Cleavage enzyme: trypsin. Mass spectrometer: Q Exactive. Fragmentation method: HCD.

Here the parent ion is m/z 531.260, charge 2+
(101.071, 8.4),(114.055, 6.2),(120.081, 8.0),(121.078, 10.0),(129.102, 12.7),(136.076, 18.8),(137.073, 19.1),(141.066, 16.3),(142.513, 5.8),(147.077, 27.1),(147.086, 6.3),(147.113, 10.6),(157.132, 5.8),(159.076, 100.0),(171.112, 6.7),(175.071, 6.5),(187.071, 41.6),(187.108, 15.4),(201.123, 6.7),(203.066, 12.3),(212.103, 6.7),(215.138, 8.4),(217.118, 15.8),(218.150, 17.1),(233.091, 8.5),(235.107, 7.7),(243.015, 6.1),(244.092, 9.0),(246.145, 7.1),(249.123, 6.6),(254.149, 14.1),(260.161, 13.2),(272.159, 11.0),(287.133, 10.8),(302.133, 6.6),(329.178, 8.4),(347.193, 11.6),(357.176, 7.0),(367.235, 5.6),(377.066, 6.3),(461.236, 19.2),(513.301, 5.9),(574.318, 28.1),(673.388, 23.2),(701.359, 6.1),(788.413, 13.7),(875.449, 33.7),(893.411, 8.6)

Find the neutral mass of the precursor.
Result 1060.505 Da; calc: (m/z − 1.00728) × 2.

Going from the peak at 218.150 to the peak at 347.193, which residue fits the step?
Peak-to-peak difference 129.043; matches glutamate (E), residue mass 129.043.

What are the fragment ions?
147.113 y1 +K, 218.150 y2 +A, 347.193 y3 +E, 461.236 y4 +N, 574.318 y5 +I, 673.388 y6 +V, 788.413 y7 +D, 875.449 y8 +S, 187.071 b2 +DA, 129.102 y1-18, 201.123 y2-17, 329.178 y3-18, 159.076 a2, 175.071 int. SD-28, 203.066 int. SD, 244.092 int. NE, 302.133 int. SDV, 357.176 int. INE

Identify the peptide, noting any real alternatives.
DASDVINEAK, 0.99